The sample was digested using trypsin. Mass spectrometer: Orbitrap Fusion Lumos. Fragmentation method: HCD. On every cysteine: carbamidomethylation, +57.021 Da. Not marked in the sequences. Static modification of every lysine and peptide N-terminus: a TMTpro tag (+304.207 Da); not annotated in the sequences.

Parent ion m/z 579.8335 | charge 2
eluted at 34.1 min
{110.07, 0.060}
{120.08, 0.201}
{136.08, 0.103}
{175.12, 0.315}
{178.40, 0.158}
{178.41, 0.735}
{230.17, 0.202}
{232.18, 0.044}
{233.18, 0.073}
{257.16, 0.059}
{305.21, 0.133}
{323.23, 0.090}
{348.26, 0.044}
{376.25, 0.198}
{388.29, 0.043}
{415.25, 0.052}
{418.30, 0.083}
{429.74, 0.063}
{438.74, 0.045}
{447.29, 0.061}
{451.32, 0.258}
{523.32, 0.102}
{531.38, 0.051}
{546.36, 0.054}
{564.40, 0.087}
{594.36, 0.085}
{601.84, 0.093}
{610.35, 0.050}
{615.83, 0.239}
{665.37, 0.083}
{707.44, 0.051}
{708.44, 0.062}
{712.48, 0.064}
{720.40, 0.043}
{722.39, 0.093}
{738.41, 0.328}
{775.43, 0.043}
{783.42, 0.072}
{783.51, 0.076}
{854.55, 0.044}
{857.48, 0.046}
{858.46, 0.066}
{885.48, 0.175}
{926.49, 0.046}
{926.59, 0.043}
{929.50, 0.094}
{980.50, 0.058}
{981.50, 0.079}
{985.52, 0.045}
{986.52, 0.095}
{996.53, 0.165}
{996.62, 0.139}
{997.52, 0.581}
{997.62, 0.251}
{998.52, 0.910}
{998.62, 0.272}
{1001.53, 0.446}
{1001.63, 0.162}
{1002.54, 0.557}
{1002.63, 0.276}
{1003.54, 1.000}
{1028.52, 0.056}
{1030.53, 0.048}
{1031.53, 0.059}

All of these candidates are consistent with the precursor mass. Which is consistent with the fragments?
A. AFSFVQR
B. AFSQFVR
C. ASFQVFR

Best fit: B

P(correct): 0.98
Ions assigned: 738.41 b4 | 175.12 y1 | 120.08 imm F | 376.25 b1 | 885.48 b5 | 305.21 cleaved tag | 523.32 b2 | 783.42 y6 | 257.16 y2-17 | 610.35 b3 | 857.48 a5 | 348.26 a1 | 720.40 b4-18